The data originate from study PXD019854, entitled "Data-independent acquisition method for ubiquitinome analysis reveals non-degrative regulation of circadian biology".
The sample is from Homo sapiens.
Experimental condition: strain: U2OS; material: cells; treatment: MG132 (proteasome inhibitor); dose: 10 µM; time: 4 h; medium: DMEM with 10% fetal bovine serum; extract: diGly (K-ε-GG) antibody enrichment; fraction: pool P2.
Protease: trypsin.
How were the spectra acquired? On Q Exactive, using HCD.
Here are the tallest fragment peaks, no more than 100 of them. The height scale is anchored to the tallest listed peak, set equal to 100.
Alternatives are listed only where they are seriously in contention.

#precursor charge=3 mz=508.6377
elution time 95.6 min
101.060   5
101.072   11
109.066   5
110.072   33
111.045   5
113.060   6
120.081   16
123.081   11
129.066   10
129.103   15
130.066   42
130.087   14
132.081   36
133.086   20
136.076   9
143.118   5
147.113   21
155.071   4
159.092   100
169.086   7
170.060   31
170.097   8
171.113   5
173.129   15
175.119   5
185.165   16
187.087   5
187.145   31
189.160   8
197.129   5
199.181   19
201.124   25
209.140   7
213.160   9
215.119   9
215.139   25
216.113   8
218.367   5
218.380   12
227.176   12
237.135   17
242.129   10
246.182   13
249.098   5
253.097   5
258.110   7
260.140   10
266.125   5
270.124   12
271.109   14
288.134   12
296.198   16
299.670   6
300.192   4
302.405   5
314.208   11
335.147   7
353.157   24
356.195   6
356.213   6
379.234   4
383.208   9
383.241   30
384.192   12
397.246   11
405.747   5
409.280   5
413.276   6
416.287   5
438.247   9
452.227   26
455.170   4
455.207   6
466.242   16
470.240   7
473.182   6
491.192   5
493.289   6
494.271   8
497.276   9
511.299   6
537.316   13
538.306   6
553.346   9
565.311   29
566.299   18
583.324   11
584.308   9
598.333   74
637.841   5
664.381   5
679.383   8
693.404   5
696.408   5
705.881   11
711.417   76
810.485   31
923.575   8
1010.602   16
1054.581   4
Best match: WTLLSLVLSQHVK (prob. 0.99)
PTMs: none; Chemical formula: C72H118N18O18; Mass error: +2.7 ppm; Intensity explained: 48%; Protein: E3 ubiquitin-protein ligase listerin (LTN1, O94822); Organism: Homo sapiens; Precursor neutral mass: 1522.891 Da; Residues whose order the peaks leave open: W1-T2
Peak assignments:
mz,ion
101.072,imm Q
110.072,imm H
129.103,y1-H2O
130.087,y1-NH3
147.113,y1
159.092,imm W
246.182,y2
260.140,a2
270.124,b2-H2O
288.134,b2
296.198,int LLS-H2O
299.670,y5(2+)
300.192,int SLV
314.208,int LLS
335.147,int SQH-H2O
353.157,int SQH
356.213,y6(2+)
383.208,b3-H2O
383.241,y3
405.747,y7(2+)
413.276,int LSLV
452.227,int SQHV
466.242,int LSQH
493.289,y4-H2O
494.271,y4-NH3
511.299,y4
553.346,y10-H2O(2+)
583.324,b5-H2O
598.333,y5
693.404,y6-H2O
696.408,b6-H2O
711.417,y6
810.485,y7
923.575,y8
1010.602,y9